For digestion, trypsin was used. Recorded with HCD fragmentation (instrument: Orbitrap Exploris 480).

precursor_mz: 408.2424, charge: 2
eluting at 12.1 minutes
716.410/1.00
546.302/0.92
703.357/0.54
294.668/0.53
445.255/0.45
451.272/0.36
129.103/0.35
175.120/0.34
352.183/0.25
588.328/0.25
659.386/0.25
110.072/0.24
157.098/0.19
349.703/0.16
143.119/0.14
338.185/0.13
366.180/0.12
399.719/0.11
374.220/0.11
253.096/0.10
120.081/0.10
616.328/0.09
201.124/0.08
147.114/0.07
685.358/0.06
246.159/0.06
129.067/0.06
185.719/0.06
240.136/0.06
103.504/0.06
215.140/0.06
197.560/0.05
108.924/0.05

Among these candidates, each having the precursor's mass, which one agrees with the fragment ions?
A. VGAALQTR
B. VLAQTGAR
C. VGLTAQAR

Which one? C, VGLTAQAR. The b and y ion matches total 4 for A, 3 for B and 8 for C.

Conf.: firm, 99%
Peak labels: 129.103 a2 | 157.098 b2 | 175.120 y1 | 215.140 internal LT | 246.159 y2 | 349.703 y7-H2O(2+) | 374.220 y3 | 445.255 y4 | 546.302 y5 | 659.386 y6 | 716.410 y7